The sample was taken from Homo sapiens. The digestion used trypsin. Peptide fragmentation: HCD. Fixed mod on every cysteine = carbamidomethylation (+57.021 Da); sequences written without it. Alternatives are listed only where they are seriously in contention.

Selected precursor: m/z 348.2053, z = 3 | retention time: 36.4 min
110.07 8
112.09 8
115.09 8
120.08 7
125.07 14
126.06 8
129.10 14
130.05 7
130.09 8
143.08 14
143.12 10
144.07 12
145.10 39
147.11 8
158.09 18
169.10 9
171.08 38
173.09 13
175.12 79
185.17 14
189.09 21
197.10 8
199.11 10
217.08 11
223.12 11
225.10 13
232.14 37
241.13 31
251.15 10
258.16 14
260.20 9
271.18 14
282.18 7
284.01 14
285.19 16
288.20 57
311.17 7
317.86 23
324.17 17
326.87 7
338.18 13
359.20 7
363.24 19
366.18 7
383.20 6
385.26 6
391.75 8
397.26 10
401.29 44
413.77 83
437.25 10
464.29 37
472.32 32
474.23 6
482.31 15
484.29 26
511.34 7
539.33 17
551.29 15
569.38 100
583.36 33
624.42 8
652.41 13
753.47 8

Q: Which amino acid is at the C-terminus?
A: Arginine, R.

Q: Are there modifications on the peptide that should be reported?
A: Yes, this peptide carries deamidation on N1.

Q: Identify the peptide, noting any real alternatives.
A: N(deam)TTRPALLR - firm

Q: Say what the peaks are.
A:
m/z 569.38: y5+
m/z 413.77: y7++
m/z 175.12: y1+
m/z 288.20: y2+
m/z 401.29: y3+
m/z 464.29: y8++
m/z 472.32: y4+
m/z 189.09: a2+
m/z 363.24: y6++
m/z 158.09: y1-NH3+
m/z 285.19: y5++
m/z 258.16: internal TR
m/z 271.18: y2-NH3+
m/z 217.08: b2+
m/z 169.10: internal PA
m/z 112.09: R-NH3 immonium
m/z 282.18: internal PAL
m/z 359.20: internal TTR
m/z 474.23: b4+

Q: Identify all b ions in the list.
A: b2 and b4.

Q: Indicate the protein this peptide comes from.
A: 5-hydroxytryptamine receptor 3A (HTR3A, P46098), residues 28 to 36.

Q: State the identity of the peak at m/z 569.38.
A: Ion: y5+. m/z: 569.38. Corresponds to the last 5 residues (PALLR), charge 1+.